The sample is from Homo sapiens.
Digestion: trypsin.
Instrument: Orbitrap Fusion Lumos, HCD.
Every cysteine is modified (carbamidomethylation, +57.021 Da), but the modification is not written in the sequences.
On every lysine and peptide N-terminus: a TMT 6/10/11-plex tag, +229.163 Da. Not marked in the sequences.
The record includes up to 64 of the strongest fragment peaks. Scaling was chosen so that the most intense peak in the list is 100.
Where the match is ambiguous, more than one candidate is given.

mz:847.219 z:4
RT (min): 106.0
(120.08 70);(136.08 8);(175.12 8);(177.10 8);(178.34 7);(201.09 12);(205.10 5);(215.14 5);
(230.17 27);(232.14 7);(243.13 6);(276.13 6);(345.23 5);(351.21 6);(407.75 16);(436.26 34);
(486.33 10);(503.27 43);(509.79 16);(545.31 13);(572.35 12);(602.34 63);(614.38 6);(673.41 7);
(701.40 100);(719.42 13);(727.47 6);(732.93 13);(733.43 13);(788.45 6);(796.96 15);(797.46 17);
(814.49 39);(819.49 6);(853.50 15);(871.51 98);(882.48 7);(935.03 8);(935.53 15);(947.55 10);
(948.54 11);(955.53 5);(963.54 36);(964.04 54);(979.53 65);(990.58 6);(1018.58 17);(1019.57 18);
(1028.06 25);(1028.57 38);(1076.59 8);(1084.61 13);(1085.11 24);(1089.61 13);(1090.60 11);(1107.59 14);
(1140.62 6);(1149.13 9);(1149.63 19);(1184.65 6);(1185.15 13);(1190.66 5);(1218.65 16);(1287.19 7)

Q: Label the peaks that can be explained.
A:
mz,ion
120.08,F immonium
136.08,Y immonium
175.12,y1
177.10,int. GF-CO
201.09,int. AE
205.10,int. GF
215.14,int. EL-CO
230.17,tag ion
232.14,y2
243.13,int. EL
276.13,int. GFA
345.23,y3
486.33,int. QK
503.27,b3
572.35,y6
602.34,b4
614.38,int. QKQ
673.41,a5
701.40,b5
719.42,y7
727.47,int. LQKQ
732.93,y11++
733.43,y11++ isotope
788.45,y12-NH3++
796.96,y12++
797.46,y12++ isotope
814.49,b6
853.50,y13++
871.51,b7
882.48,y8
935.03,y14++
935.53,y14++ isotope
963.54,y15++
964.04,y15++ isotope
979.53,y9
990.58,a8
1018.58,b8
1028.06,y16++
1028.57,y16++ isotope
1084.61,y17++
1085.11,y17++ isotope
1089.61,b9
1107.59,y10
1140.62,y18-NH3++
1149.13,y18++
1149.63,y18++ isotope
1184.65,y19++
1185.15,y19++ isotope
1190.66,a10
1218.65,b10

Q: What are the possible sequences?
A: ASDVVLGFAELEGYLQKQPYFGAVIGR
ID confidence: confident, 99%
Alternatives: none

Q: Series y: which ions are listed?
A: y1, y2, y3, y6, y7, y8, y9, y10, y11, y12, y13, y14, y15, y16, y17, y18 and y19.

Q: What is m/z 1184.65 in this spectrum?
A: m/z 1184.65 is labelled y19++, which refers to the last 19 residues (AELEGYLQKQPYFGAVIGR), charge 2+.

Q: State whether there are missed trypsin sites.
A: Uncut after K17; total 1.

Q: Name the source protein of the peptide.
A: Galactose mutarotase (GALM, Q96C23), residues 52 to 78.